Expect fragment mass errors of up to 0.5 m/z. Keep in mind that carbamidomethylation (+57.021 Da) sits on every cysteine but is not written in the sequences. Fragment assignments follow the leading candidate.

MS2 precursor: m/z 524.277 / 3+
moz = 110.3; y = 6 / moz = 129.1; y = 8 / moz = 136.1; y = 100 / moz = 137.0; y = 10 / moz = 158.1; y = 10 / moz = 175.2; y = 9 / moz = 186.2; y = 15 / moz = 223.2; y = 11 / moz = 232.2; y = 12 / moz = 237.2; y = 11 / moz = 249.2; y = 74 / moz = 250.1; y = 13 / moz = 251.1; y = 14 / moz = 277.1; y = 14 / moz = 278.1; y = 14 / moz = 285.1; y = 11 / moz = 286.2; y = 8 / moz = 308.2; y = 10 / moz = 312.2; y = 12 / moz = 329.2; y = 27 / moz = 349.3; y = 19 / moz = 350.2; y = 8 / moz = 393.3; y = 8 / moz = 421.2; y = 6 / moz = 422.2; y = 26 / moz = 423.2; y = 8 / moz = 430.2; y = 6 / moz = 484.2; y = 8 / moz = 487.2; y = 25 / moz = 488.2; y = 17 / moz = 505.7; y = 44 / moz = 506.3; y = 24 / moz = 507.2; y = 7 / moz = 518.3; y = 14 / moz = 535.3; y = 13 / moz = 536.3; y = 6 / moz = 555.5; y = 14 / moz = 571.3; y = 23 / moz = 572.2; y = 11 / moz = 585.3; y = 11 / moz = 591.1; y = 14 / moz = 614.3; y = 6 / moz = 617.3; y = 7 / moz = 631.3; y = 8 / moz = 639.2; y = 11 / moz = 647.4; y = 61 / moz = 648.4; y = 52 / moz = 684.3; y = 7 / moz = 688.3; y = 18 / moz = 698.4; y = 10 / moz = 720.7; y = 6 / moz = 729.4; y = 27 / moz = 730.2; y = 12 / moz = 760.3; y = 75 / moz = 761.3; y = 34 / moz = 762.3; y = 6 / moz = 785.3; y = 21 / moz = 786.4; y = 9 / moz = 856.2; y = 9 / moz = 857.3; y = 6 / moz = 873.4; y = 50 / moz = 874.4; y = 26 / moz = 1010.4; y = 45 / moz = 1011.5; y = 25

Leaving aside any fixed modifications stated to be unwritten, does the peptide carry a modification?
No, none.

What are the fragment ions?
175.2 y1, 232.2 y2, 329.2 y3, 430.2 y4, 487.2 y5, 647.4 y6, 760.3 y7, 873.4 y8, 1010.4 y9, 505.7 y9++, 555.5 y10++, 591.1 y11++, 729.4 y13++, 277.1 b2, 698.4 b6, 571.3 b10++, 312.2 y3-NH3, 249.2 a2, 518.3 precursor-H2O+++, 136.1 imm(Y), 761.3 y7 isotope, 874.4 y8 isotope, 1011.5 y9 isotope

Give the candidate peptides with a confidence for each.
LYNAVHILCGTPGR (99%)